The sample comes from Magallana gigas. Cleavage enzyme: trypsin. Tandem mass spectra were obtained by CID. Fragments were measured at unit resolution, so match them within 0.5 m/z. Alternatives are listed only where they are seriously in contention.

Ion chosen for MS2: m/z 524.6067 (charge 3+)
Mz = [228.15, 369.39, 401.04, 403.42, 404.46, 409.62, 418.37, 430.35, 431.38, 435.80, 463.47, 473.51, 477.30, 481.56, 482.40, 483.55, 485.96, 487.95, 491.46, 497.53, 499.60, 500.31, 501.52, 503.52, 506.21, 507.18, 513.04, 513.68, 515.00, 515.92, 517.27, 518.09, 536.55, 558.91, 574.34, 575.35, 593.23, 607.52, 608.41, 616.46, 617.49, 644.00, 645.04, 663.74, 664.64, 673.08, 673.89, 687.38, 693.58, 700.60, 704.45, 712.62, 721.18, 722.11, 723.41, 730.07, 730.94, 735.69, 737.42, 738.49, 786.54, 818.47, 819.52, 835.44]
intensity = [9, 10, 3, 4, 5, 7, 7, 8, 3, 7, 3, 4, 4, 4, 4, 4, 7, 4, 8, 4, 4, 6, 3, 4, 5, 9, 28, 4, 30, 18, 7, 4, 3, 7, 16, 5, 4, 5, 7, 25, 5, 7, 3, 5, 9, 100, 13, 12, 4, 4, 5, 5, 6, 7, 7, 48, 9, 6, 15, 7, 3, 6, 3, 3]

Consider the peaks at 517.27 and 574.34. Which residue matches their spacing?
With a residue mass of 57.02, glycine (G) matches the gap of 57.07.

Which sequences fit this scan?
LNLDHLEYGSPVSK
Estimated probability: 0.99

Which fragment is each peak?
228.15 b2; 369.39 y7(2+); 430.35 y4; 517.27 y5; 574.34 y6; 593.23 b5; 616.46 y11(2+); 673.08 y12(2+); 730.07 y13(2+); 737.42 y7; 738.49 y7 M+1; 835.44 b7

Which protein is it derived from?
Vacuolar protein sorting-associated protein 35 (A0A8W8JWN6), residues 386 to 399 (not unique: other genes encoding it, 1).

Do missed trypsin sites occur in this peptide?
Missed cleavages: none.